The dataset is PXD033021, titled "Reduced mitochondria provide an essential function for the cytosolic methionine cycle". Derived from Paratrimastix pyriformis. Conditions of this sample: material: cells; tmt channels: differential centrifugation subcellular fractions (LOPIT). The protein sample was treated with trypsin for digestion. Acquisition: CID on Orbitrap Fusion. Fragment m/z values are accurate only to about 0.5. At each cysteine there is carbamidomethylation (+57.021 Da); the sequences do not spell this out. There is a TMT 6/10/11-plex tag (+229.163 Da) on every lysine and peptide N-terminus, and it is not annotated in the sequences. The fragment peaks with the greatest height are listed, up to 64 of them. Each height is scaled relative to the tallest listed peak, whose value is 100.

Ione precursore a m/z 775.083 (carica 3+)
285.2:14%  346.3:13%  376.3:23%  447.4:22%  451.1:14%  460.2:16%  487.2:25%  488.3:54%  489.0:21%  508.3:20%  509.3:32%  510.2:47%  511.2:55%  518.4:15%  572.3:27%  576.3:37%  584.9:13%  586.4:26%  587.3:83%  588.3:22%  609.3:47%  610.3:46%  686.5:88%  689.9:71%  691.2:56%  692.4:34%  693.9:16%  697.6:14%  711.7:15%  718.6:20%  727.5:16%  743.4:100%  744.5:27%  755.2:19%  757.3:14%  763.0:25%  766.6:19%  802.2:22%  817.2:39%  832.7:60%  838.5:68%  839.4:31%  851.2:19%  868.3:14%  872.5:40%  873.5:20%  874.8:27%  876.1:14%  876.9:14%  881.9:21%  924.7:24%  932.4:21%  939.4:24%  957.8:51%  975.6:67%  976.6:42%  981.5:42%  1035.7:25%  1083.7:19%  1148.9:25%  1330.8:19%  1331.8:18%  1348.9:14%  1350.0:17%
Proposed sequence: INDQTAYLSIHFDEAK (near certain)
Elemental formula: C99[13C]8H165N23[15N]2O32; Calculated monoisotopic mass: 2322.2262 Da; Intensity explained: 39%; Bond coverage: 10 of 15; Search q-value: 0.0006; Protein match: DOMON domain-containing protein (PAPYR_83, A0ABQ8UWN4); Observed mass: 2322.227 Da; Peptide ends: one end was not made by the enzyme
Labelled peaks:
285.2:14% [n/a]  346.3:13% [y(4)^2+]  376.3:23% [y(1)]  447.4:22% [y(2)]  451.1:14% [n/a]  460.2:16% [n/a]  487.2:25% [n/a]  488.3:54% [y(6)^2+]  489.0:21% [n/a]  508.3:20% [y(11)^3+]  509.3:32% [n/a]  510.2:47% [n/a]  511.2:55% [n/a]  518.4:15% [b(7)^2+]  572.3:27% [b(3)]  576.3:37% [y(3)]  584.9:13% [y(13)^3+]  586.4:26% [n/a]  587.3:83% [n/a]  588.3:22% [n/a]  609.3:47% [b(9)-H2O^2+]  610.3:46% [n/a]  686.5:88% [n/a]  689.9:71% [n/a]  691.2:56% [y(4)]  692.4:34% [n/a]  693.9:16% [n/a]  697.6:14% [n/a]  711.7:15% [n/a]  718.6:20% [n/a]  727.5:16% [n/a]  743.4:100% [b(11)^2+]  744.5:27% [n/a]  755.2:19% [n/a]  757.3:14% [n/a]  763.0:25% [n/a]  766.6:19% [n/a]  802.2:22% [n/a]  817.2:39% [b(12)^2+]  832.7:60% [n/a]  838.5:68% [y(5)]  839.4:31% [y(5) M+1]  851.2:19% [n/a]  868.3:14% [n/a]  872.5:40% [b(6)]  873.5:20% [b(6) M+1]  874.8:27% [b(13)^2+]  876.1:14% [n/a]  876.9:14% [n/a]  881.9:21% [n/a]  924.7:24% [n/a]  932.4:21% [n/a]  939.4:24% [b(14)^2+]  957.8:51% [n/a]  975.6:67% [y(6)]  976.6:42% [y(6) M+1]  981.5:42% [n/a]  1035.7:25% [n/a]  1083.7:19% [n/a]  1148.9:25% [n/a]  1330.8:19% [n/a]  1331.8:18% [n/a]  1348.9:14% [n/a]  1350.0:17% [n/a]